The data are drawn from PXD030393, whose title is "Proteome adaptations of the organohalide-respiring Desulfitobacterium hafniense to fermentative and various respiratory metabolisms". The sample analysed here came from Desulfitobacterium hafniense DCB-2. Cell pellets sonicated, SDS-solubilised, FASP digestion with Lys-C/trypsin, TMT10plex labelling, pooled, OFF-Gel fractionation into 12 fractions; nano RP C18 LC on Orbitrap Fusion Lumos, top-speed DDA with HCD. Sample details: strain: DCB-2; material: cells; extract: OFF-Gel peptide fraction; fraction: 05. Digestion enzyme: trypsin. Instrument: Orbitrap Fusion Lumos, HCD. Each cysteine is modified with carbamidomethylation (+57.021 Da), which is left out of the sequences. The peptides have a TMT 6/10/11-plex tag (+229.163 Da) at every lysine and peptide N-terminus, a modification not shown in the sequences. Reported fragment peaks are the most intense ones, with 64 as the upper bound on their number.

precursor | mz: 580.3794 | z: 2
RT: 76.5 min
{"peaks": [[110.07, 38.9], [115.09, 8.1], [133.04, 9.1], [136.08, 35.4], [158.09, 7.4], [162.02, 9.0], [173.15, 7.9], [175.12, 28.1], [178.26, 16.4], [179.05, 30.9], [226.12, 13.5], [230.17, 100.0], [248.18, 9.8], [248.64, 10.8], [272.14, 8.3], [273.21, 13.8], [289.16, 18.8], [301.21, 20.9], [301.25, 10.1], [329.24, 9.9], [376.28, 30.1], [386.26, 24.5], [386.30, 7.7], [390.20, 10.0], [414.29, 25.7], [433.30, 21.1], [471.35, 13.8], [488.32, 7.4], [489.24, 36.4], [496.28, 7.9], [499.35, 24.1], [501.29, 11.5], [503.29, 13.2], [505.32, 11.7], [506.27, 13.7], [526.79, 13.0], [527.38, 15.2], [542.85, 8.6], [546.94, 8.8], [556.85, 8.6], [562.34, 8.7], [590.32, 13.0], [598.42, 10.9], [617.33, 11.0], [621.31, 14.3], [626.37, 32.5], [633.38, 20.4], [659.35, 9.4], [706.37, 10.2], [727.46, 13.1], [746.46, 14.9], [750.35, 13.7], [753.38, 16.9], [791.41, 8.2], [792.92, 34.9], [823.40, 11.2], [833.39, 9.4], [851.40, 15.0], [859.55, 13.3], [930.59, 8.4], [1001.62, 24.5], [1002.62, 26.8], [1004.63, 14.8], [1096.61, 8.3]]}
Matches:
* ALLAEGK - 99%
Mods: only the fixed ones
Intensity explained: 29%
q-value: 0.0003
Protein match: DNA mismatch repair protein MutS (mutS, Q24X61)
Residues: 378-384
Measured neutral mass: 1158.744 Da
Order taken from the database: none
Assigned peaks: y1 = 376.28 | y2 = 433.30 | y3 = 562.34 | y4 = 633.38 | y5 = 746.46 | y6 = 859.55 | b1 = 301.21 | b2 = 414.29 | b3 = 527.38 | b4 = 598.42 | b5 = 727.46 | a1 = 273.21 | a2 = 386.30 | cleaved tag = 230.17